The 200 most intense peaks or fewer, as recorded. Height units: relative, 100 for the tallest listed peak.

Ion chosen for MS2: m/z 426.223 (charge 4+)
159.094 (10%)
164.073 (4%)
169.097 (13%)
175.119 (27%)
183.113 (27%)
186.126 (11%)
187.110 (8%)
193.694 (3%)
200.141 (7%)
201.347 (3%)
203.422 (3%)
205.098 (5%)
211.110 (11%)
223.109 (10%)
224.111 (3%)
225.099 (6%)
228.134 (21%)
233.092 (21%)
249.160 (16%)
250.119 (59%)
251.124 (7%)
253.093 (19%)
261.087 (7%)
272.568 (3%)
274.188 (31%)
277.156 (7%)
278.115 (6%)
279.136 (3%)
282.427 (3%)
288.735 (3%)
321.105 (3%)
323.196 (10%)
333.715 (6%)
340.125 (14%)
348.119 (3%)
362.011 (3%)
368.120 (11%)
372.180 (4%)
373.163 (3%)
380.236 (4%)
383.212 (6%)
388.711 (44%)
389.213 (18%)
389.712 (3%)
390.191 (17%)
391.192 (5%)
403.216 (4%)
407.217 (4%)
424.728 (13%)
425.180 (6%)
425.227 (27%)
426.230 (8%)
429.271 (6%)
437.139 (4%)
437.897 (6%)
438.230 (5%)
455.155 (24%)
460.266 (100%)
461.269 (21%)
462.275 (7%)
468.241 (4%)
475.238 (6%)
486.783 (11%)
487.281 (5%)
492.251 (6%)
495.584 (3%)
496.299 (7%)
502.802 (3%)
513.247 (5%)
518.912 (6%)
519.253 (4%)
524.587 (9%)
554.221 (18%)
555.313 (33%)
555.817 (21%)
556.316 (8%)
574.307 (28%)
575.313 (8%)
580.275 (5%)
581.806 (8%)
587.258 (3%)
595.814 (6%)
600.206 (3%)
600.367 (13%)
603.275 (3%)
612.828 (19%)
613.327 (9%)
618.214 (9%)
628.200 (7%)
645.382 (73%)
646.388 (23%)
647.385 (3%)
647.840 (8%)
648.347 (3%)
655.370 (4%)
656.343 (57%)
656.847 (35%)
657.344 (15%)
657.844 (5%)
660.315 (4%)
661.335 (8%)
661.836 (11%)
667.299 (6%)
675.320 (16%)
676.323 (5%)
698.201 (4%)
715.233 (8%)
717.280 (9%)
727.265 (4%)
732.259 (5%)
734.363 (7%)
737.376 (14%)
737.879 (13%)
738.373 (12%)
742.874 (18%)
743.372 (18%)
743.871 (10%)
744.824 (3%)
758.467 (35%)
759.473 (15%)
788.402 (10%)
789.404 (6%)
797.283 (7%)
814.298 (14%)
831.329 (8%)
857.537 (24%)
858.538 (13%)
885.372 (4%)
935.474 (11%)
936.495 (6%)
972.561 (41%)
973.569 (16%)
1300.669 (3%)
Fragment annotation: y1 +R (175.119), y2 +V (274.188), y3 +W (460.266), y4 +K[Carbamidomethyl] (645.382), y4^2 (323.196), y5 +I (758.467), y6 +V (857.537), y6^2 (429.271), y7 +D (972.561), y7^2 (486.783), y8^2 +H (555.313), y9^2 +D (612.828), y10^2 +S (656.343), y10^3 (437.897), y11^3 +Y (492.251), b2 +LN (228.134), b2-17 (211.110), a2 (200.141), internal DH-28 (225.099), internal NY-28 (250.119), internal DH (253.093), internal NY (278.115), internal SDH (340.125), internal DHD (368.120), internal SDHD (455.155), immonium W (159.094), internal NY-28 iso1 (251.124), y10^3 iso1 (438.230), y3 iso1 (461.269), y3 iso2 (462.275), y7^2 iso1 (487.281), y8^2 iso1 (555.817), y8^2 iso2 (556.316), y9^2 iso1 (613.327), y4 iso1 (646.388), y4 iso2 (647.385), y10^2 iso1 (656.847), y10^2 iso2 (657.344), y10^2 iso3 (657.844), y5 iso1 (759.473), y6 iso1 (858.538), y7 iso1 (973.569)
Interpretation: LNYSDHDVIK[Carbamidomethyl]WVR 0.90
Mods: carbamidomethylation on K10 | Chemical formula: C77H116N22O22 | Theoretical neutral mass: 1700.8635 Da | Cleavages seen: 11 of 12 | From protein: AP-2 complex subunit mu (Ap2m1, P84092) | Location: 411-423 | Neutral mass: 1700.863 Da

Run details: Origin (species): Rattus rattus. Ap2m1 (μ2) protein analysed for phosphosites on an LTQ Orbitrap Elite. Sample details: treatment: vehicle (DMSO). Proteins were digested with trypsin. MS instrument: LTQ Orbitrap Elite | fragmentation: HCD.